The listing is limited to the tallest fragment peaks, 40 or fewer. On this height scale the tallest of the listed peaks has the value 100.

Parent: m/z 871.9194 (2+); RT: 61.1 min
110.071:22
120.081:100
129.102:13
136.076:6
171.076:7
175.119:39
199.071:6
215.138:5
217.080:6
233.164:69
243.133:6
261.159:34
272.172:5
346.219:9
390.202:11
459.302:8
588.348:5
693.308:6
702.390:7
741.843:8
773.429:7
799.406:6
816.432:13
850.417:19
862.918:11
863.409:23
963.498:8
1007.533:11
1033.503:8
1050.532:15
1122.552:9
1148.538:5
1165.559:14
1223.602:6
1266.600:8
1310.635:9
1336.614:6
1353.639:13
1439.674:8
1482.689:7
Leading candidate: FLESTDSFNNELK(+43.01)R
Certainty: strong
Elemental formula: C75H115N21O27; Protein: SWI/SNF-related matrix-associated actin-dependent regulator of chromatin subfamily E member 1 (SMARCE1, Q969G3)
Annotated peaks:
110.071:22 <none>
120.081:100 <imm(F)>
129.102:13 <none>
136.076:6 <none>
171.076:7 <none>
175.119:39 <y1>
199.071:6 <internal-ES-H2O>
215.138:5 <internal-LE-CO>
217.080:6 <internal-ES>
233.164:69 <a2>
243.133:6 <internal-LE>
261.159:34 <b2>
272.172:5 <none>
346.219:9 <y2>
390.202:11 <b3>
459.302:8 <y3>
588.348:5 <y4>
693.308:6 <b6>
702.390:7 <y5>
741.843:8 <y12++>
773.429:7 <none>
799.406:6 <y6-NH3>
816.432:13 <y6>
850.417:19 <none>
862.918:11 <parent-H2O++>
863.409:23 <parent-NH3++>
963.498:8 <y7>
1007.533:11 <none>
1033.503:8 <y8-NH3>
1050.532:15 <y8>
1122.552:9 <none>
1148.538:5 <y9-NH3>
1165.559:14 <y9>
1223.602:6 <none>
1266.600:8 <y10>
1310.635:9 <none>
1336.614:6 <y11-NH3>
1353.639:13 <y11>
1439.674:8 <none>
1482.689:7 <y12>

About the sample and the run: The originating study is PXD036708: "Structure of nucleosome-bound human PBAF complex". The material is from Homo sapiens. Sample details: strain: Expi293F; material: purified recombinant PBAF complex bound to acetylated nucleosome; treatment: DSS cross-linking with ADP-BeF3. Enzyme used for proteolysis: trypsin. Acquisition: HCD on Q Exactive.